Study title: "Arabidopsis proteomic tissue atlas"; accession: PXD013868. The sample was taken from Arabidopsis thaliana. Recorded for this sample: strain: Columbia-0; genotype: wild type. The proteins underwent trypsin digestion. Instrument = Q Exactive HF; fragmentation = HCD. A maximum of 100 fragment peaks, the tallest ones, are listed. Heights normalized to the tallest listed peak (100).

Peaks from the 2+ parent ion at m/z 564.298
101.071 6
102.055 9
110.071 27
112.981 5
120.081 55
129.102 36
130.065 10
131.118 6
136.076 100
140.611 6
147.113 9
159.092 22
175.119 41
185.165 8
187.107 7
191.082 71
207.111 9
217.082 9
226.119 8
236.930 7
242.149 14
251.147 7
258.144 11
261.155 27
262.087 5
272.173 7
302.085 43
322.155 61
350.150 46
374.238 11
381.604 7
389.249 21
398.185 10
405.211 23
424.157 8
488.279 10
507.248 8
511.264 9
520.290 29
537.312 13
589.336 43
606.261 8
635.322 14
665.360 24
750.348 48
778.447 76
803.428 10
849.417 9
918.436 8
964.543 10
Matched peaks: y(1) = 147.113; y(2) = 261.155; y(3) = 374.238; y(4) = 537.312; y(5) = 665.360; y(6) = 778.447; y(7) = 964.543; b(2) = 350.150; y(1)-H2O = 129.102; b(6)-H2O = 849.417; a(2) = 322.155; internal IQY = 405.211; imm. Q = 101.071; imm. Y = 136.076; imm. W = 159.092
Leading candidate: YWIQYLNK
Reliability: very high, 99%
Explained intensity: 44%; Bonds covered: 7 of 7; Stretches of unproven order: none